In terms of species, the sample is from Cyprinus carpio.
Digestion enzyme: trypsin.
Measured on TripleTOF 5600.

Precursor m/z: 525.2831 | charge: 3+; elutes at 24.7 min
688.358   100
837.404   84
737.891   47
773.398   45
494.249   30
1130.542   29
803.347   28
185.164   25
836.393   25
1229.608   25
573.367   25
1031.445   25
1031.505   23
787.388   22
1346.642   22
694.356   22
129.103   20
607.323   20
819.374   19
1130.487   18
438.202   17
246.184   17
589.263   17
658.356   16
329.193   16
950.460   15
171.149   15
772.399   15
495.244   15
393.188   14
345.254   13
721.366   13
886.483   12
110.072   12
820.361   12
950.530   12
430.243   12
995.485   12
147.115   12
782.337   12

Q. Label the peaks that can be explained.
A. {"y1": 147.115, "y2": 246.184, "y3": 345.254, "y5": 573.367, "y9": 1031.505, "y12^2": 688.358, "y13^2": 737.891, "b7": 787.388, "b8": 886.483, "b11": 1229.608, "y1-H2O": 129.103, "a2": 171.149}

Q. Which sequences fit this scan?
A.
* VVSRTEDVDVEVVK (99%)

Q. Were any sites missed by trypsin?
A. Yes, 1; the enzyme did not cut after R4.

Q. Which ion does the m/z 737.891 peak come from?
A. The annotation at m/z 737.891 is y13^2, which stands for the last 13 residues (VSRTEDVDVEVVK), charge 2+.